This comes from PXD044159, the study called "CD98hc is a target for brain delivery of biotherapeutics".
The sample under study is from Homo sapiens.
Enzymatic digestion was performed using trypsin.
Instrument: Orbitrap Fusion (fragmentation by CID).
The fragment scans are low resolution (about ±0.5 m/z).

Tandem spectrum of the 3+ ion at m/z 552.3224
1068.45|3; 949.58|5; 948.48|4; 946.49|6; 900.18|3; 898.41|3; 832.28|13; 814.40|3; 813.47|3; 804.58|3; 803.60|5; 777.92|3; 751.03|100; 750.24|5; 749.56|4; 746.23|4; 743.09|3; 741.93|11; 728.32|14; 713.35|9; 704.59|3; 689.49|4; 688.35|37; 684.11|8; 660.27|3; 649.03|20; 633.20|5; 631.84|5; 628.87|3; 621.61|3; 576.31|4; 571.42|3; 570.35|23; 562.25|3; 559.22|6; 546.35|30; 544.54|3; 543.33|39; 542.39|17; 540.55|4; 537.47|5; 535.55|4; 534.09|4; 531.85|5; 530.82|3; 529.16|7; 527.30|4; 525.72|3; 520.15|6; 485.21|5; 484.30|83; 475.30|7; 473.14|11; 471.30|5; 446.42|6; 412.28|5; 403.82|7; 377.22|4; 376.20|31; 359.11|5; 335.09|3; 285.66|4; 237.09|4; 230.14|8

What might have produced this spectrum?
[TMT6plex]-ESLEGSPRPPK[TMT6plex]
Conf.: 99%
Competing matches: none found

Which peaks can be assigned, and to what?
359.11: b1, 376.20: y1, 377.22: y1 iso1, 412.28: y5++, 473.14: y2, 484.30: y7++, 543.33: b8++, 546.35: precursor-H2O+++, 559.22: b3, 570.35: y3, 571.42: y3 iso1, 649.03: y10++, 688.35: b4, 689.49: b4 iso1, 832.28: b6